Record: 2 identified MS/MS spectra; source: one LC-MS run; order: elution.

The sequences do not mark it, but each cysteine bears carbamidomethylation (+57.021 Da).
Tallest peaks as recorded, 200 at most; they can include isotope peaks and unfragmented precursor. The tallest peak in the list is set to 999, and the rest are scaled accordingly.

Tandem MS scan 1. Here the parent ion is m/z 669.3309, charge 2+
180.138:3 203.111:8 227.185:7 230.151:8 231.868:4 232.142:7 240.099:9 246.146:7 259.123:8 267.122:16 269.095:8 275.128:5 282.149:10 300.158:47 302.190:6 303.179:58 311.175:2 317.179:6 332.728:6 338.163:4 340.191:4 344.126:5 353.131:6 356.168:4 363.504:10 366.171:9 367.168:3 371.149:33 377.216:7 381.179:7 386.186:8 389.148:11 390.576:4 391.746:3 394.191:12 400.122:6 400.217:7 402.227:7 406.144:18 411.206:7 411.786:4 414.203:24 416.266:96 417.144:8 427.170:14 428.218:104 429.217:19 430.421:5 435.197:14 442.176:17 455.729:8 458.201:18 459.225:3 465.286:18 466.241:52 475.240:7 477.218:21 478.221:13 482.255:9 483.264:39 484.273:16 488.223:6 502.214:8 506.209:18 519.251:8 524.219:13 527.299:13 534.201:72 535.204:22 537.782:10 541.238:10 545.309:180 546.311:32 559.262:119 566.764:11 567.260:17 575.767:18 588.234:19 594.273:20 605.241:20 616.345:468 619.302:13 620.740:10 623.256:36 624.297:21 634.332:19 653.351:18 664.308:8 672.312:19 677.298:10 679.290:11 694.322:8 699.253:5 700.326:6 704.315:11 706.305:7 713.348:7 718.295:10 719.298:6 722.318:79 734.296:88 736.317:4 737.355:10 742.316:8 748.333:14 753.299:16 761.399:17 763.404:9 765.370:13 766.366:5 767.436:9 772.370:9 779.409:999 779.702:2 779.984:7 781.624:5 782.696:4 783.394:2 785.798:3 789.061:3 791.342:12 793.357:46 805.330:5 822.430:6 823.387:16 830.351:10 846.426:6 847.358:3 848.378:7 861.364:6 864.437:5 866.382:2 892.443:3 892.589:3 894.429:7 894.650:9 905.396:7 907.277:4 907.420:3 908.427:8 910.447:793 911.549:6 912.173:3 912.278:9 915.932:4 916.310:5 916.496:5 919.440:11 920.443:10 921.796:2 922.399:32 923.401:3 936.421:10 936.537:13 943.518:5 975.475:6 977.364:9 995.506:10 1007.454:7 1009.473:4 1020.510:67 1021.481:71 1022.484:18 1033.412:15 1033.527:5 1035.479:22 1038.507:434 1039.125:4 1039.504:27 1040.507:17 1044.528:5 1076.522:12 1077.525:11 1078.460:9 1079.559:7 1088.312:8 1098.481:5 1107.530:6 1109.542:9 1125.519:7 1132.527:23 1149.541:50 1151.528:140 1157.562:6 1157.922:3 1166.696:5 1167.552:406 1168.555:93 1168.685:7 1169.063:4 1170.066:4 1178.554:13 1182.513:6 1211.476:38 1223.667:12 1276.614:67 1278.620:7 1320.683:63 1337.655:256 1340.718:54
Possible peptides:
- AVEQMYAELAGR - 99%
Modifications: none; Residues whose order the peaks leave open: A1-V2, G11-R12
Fragment matches:
232.142,y_2
282.149,b_3-H2O
300.158,b_3
303.179,y_3
389.148,int. EQM
416.266,y_4
428.218,b_4
429.217,b_4 isotope
455.729,y_8^2
488.223,int. VEQM
527.299,y_5-H2O
541.238,b_5-H2O
545.309,y_5
546.311,y_5 isotope
559.262,b_5
575.767,y_10-NH3^2
616.345,y_6
694.322,a_6
704.315,b_6-H2O
722.318,b_6
761.399,y_7-H2O
779.409,y_7
793.357,b_7
892.443,y_8-H2O
910.447,y_8
922.399,b_8
923.401,b_8 isotope
1020.510,y_9-H2O
1021.481,y_9-NH3
1022.484,y_9-NH3 isotope
1035.479,b_9
1038.507,y_9
1039.504,y_9 isotope
1040.507,y_9 2nd isotope
1149.541,y_10-H2O
1167.552,y_10
1168.555,y_10 isotope
1337.655,precursor

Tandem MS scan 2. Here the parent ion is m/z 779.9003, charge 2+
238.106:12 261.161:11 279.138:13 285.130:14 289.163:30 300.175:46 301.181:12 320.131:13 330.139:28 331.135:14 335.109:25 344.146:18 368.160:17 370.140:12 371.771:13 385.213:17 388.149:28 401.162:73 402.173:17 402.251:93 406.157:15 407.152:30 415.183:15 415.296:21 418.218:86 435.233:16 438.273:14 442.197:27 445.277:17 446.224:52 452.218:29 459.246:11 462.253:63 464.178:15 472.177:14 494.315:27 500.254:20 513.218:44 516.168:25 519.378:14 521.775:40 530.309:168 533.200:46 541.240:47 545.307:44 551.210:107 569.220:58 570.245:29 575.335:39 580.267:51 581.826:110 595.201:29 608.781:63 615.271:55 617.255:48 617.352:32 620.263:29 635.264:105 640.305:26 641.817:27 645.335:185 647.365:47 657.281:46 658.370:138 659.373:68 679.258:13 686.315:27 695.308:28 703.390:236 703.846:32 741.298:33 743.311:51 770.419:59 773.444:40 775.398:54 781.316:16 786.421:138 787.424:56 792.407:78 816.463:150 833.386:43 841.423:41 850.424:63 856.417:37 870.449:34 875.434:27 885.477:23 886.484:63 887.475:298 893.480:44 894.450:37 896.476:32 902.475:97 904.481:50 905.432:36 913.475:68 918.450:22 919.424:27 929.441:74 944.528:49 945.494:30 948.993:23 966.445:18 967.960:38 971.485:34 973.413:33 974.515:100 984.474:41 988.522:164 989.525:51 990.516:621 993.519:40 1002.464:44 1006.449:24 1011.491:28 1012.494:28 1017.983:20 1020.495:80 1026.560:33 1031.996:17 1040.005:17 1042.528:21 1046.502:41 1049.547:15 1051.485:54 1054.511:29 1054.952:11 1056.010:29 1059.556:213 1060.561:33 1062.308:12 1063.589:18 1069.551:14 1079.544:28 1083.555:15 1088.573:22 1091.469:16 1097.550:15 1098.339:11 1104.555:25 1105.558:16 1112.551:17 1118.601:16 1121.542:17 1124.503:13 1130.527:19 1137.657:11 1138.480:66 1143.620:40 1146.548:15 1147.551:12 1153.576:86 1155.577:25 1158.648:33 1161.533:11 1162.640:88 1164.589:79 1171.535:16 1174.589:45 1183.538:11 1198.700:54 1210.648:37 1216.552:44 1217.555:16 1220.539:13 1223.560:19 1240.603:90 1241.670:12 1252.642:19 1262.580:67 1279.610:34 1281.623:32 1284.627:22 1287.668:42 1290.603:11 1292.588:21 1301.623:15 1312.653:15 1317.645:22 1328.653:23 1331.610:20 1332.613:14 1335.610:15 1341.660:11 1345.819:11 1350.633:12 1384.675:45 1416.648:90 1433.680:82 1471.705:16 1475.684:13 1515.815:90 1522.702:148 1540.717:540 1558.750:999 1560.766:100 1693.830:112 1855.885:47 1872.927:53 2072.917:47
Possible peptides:
- AEAEVDQIGAIWTR - 90%
Modifications: none; Residues whose order the peaks leave open: A1-A3, G9-A10, W12-T13
Fragment matches:
401.162,b_4
462.253,y_3
521.775,y_9-NH3^2
575.335,y_4
615.271,b_6
703.390,y_6
743.311,b_7
816.463,y_7
856.417,b_8
944.528,y_8
966.445,b_10-H2O
984.474,b_10
1042.528,y_9-NH3
1059.556,y_9
1060.561,y_9 isotope
1069.551,a_11
1079.544,b_11-H2O
1097.550,b_11
1158.648,y_10
1287.668,y_11
1341.660,y_12-NH3
1384.675,b_13

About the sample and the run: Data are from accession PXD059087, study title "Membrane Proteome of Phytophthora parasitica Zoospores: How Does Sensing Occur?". Sample species: Phytophthora nicotianae. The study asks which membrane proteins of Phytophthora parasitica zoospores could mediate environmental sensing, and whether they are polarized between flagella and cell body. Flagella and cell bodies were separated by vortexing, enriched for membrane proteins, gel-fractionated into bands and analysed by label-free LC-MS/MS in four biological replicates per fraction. Recorded for this sample: material: zoospore flagella membrane fraction; time: zoospore stage; medium: V8 liquid medium, then 2% water agar for 7 days, zoospores released in water; extract: membrane-enriched (Mem-PER), SDS-PAGE gel band in-gel tryptic digest. The proteins were cleaved with trypsin. Acquired on timsTOF Pro.